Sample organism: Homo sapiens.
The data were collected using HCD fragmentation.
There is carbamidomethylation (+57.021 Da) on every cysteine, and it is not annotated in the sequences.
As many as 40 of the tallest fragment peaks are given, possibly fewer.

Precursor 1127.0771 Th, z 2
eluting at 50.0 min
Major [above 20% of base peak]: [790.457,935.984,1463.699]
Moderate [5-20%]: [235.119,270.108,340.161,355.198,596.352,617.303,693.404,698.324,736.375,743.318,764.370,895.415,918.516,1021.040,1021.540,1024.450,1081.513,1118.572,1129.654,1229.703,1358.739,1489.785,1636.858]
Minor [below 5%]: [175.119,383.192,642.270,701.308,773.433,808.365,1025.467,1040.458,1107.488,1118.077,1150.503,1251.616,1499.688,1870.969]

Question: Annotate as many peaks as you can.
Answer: 175.119 y1 +R, 596.352 y5, 693.404 y6 +P, 790.457 y7 +P, 918.516 y8 +Q, 1229.703 y11 +TPL, 1358.739 y12 +E, 1489.785 y13 +M, 1636.858 y14 +F, 1870.969 y16 +PH, 935.984 y16 2+, 1021.040 y18 2+ +GL, 270.108 b3 +PDG, 383.192 b4 +L, 617.303 b6 +PH, 764.370 b7 +F, 895.415 b8 +M, 1024.450 b9 +E, 1463.699 b13, 773.433 y7-NH3, 1107.488 b10-H2O, 355.198 a4, 736.375 a7, 1118.077 precursor-H2O 2+, 1118.572 precursor-NH3 2+, 235.119 internal-PH, 642.270 internal-PHFME, 743.318 internal-PHFMET, 1021.540 y18 2+ M+1

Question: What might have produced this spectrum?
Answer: PDGLPHFMETPLQPPPPVQR
Match probability: 99%